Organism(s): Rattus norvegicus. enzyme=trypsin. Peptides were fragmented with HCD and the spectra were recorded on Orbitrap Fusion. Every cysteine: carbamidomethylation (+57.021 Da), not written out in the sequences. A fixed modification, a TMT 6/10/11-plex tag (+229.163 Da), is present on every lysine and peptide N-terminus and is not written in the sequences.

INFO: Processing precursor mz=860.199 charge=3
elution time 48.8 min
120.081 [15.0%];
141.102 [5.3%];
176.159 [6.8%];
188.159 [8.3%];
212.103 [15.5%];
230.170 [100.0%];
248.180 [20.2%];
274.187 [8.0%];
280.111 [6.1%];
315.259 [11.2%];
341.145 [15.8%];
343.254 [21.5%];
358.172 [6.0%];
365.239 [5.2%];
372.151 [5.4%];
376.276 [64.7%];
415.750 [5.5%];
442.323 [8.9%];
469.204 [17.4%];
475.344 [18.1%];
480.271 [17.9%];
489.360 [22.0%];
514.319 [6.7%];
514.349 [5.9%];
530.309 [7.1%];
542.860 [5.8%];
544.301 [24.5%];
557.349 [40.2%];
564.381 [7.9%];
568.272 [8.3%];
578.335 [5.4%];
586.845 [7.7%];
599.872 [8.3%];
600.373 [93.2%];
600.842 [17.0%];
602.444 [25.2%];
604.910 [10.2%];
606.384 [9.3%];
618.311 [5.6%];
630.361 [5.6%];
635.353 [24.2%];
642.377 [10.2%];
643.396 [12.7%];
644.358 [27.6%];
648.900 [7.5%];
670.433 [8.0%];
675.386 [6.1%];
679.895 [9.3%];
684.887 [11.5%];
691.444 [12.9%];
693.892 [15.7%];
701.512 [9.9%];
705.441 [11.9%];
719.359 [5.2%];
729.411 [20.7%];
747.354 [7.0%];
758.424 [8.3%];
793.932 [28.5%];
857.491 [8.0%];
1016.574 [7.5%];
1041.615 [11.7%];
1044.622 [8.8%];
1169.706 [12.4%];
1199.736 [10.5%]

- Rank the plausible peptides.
  LVDIKGDPIPNEQVLIK (confident)

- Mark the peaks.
  230.170 is tag ion | 315.259 is a1 | 341.145 is internal-PNE | 343.254 is b1 | 372.151 is internal-NEQ | 376.276 is y1 | 442.323 is b2 | 469.204 is internal-PNEQ | 489.360 is y2 | 514.349 is b5^2 | 530.309 is internal-KGD | 542.860 is b6^2 | 557.349 is b3 | 568.272 is internal-PNEQV | 600.373 is b7^2 | 602.444 is y3 | 643.396 is internal-DIKG | 648.900 is b8^2 | 670.433 is b4 | 701.512 is y4 | 705.441 is b9^2 | 1169.706 is y8 | 1199.736 is b7

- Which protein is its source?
  Alpha-1-inhibitor 3 (A1i3, P14046), residues 369 to 385 (shared; other genes: 1).

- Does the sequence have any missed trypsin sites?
  1, located after K5.

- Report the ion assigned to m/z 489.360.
  m/z 489.360 represents y2, namely the last 2 residues (IK), charge 1+.

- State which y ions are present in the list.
  y1, y2, y3, y4 and y8.